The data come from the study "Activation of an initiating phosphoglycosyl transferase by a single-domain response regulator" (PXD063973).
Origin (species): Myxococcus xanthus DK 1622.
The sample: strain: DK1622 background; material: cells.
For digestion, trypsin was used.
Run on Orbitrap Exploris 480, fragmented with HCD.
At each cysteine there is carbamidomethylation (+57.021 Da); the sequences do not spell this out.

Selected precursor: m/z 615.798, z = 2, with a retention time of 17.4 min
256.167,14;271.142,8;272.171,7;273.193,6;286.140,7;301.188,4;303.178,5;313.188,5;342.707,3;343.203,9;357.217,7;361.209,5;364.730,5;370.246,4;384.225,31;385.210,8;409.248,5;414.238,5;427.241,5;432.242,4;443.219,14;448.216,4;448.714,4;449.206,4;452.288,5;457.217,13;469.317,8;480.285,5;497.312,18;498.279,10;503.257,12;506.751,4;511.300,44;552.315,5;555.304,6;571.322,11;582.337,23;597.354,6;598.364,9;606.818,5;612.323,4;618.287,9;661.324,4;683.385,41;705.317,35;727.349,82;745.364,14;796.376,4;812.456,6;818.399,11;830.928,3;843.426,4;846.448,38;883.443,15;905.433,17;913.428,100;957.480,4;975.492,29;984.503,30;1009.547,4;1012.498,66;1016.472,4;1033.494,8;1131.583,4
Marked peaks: 427.241 = b4+, 498.279 = b5+, 555.304 = b6+, 612.323 = b7+, 727.349 = b8+, 913.428 = b9+, 457.217 = b9++, 1012.498 = b10+, 506.751 = b10++, 448.216 = b9-H2O++, 984.503 = a10+, 271.142 = internal-AQA, 448.714 = b9-H2O++ isotope
Best match: RAQAAGGDWVEA
ID confidence: 0.99
PTMs: none
Monoisotopic mass: 1229.5789 Da
Explained intensity: 38%
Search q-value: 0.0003